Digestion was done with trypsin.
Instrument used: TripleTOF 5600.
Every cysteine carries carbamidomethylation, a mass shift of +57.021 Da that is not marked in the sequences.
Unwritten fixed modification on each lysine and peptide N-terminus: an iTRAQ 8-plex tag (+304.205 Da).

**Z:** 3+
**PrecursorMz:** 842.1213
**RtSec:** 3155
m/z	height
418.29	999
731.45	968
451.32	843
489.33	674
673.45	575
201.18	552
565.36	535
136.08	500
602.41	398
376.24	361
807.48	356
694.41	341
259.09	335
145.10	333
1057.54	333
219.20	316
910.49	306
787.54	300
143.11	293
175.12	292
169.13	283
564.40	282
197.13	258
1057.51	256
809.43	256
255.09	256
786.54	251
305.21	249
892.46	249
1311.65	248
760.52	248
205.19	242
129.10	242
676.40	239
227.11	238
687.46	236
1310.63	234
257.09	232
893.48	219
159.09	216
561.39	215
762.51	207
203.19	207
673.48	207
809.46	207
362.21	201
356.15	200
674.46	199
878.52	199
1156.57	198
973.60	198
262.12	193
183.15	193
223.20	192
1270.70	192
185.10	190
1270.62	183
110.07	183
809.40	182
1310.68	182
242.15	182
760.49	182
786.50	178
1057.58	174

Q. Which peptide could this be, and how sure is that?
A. LFEDTFVNFQTAIENK (near certain)

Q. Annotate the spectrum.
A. 418.29 -> b1, 451.32 -> y1, 565.36 -> b2, 676.40 -> b3-H2O, 694.41 -> b3, 807.48 -> y4, 809.43 -> b4, 878.52 -> y5, 892.46 -> b5-H2O, 910.49 -> b5, 1057.54 -> b6

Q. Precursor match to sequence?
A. Theoretical m/z = 842.1230, thus error = -2.0 ppm.

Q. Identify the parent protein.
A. PHD-type domain-containing protein (PHF11, A0ABI7Z484), residues 262 to 277.